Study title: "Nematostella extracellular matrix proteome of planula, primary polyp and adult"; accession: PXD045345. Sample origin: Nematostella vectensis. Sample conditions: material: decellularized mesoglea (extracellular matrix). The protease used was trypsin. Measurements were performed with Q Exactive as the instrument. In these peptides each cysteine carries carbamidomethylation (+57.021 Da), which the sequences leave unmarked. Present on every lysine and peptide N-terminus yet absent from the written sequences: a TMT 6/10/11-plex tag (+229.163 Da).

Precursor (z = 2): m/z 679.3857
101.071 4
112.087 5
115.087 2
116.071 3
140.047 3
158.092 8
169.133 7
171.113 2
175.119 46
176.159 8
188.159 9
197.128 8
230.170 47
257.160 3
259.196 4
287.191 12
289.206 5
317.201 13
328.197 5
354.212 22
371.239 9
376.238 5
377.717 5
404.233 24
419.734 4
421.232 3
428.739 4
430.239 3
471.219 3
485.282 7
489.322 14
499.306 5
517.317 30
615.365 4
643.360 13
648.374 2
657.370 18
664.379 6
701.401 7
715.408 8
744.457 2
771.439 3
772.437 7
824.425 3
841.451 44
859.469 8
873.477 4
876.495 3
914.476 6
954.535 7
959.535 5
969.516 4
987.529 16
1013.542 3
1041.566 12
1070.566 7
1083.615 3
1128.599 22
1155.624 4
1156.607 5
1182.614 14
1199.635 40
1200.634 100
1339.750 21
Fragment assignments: 230.170 = cleaved tag, 175.119 = y1, 841.451 = y8, 517.317 = b3, 404.233 = b2, 354.212 = y3-NH3, 657.370 = y6, 987.529 = b8, 489.322 = a3, 317.201 = b1, 1041.566 = y10, 371.239 = y3, 158.092 = y1-NH3, 197.128 = internal-PV, 859.469 = b7, 169.133 = internal-PV-CO, 772.437 = b6, 954.535 = y9, 701.401 = b5, 289.206 = a1, 112.087 = R-NH3 immonium, 959.535 = a8, 376.238 = a2, 969.516 = b8-H2O, 101.071 = Q immonium, 471.219 = internal-PSASQ, 257.160 = y2-NH3, 824.425 = y8-NH3, 421.232 = y8++
Potential peptides:
  SSLPSASQPVR (prob. 0.99)
PTMs: only the fixed ones; Precursor mass error: +0.3 ppm; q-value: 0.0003; Measured neutral mass: 1356.757 Da